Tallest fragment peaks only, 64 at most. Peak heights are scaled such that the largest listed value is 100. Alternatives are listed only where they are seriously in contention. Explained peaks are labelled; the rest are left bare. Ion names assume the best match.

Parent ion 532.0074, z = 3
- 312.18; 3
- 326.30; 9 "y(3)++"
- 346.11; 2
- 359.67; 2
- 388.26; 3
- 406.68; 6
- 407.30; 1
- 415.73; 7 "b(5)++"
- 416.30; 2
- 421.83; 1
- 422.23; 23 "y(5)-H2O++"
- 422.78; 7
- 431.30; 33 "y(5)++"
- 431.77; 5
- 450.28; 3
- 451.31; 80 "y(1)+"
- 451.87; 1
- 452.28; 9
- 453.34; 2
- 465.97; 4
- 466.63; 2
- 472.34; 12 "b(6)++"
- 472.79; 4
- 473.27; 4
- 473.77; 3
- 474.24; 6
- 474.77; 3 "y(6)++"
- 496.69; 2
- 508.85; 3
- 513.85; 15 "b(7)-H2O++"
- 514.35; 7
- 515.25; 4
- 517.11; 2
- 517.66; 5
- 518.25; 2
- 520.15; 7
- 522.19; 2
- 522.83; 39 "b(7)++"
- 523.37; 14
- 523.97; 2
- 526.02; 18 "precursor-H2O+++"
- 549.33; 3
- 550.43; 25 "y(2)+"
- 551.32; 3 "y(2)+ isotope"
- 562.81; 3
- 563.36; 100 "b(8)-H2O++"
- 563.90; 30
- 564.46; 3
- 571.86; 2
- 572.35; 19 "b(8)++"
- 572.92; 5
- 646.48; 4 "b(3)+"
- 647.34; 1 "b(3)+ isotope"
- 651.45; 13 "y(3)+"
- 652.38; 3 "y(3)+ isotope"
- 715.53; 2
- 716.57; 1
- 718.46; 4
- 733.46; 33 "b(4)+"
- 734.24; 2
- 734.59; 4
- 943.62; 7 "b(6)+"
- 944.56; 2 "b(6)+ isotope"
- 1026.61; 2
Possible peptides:
1) [TMTpro]-LEVSPLTVK[TMTpro] (confidence 0.99)
Elemental formula: C61[13C]14H130N12[15N]4O20; Calculated monoisotopic mass: 1592.9998 Da; Backbone bonds with an ion: 6 of 8; Measured neutral mass: 1593.000 Da

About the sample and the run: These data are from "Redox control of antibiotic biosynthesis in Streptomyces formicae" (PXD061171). The sample is from Streptomyces formicae. Sample conditions: material: whole-cell biomass; medium: SFM agar; time: 5 days growth. Peptides were produced with trypsin as the protease. Measured on Orbitrap Eclipse (CID). Fragment tolerance: 0.5 m/z.